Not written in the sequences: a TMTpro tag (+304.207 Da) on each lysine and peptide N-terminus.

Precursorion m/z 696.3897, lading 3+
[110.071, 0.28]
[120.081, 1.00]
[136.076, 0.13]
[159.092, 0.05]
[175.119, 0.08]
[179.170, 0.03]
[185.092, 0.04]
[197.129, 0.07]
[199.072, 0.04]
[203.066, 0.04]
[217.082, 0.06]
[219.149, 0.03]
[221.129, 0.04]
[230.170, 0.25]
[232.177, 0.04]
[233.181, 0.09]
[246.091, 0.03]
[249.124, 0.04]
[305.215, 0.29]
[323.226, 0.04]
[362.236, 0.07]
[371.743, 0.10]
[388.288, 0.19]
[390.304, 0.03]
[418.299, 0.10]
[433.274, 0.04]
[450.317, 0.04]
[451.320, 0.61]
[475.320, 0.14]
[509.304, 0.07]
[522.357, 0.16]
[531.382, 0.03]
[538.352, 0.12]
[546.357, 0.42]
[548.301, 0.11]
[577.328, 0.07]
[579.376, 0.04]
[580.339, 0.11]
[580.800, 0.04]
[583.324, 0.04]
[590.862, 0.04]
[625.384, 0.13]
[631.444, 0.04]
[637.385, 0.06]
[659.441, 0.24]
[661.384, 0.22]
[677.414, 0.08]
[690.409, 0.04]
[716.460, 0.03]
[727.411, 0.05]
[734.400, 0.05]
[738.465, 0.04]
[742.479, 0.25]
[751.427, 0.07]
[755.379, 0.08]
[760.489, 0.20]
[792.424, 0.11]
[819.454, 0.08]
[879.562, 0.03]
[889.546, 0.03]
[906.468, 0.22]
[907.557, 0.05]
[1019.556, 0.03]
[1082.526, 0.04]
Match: QDLMNIAGTTLSSK, firm, 99%
Mods: only the fixed ones
Molecular formula: C77[13C]14H157N19[15N]4O29S
Theoretical neutral mass: 2086.1589 Da
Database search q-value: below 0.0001
Taxon: Homo sapiens
Observed mass: 2086.147 Da
Residues whose order the peaks leave open: A7-T10
Ions assigned: 451.32 y1, 538.35 y2, 625.38 y3, 738.47 y4, 433.27 b1, 548.30 b2, 661.38 b3, 792.42 b4, 906.47 b5, 1019.56 b6, 305.22 cleaved tag

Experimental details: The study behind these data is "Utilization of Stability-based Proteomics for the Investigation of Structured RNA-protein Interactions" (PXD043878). The sample was prepared from Homo sapiens. Recorded for this sample: strain: LNCaP; material: nuclear lysate. The digestion used trypsin. The spectra come from Orbitrap Exploris 480, and fragmentation was by HCD.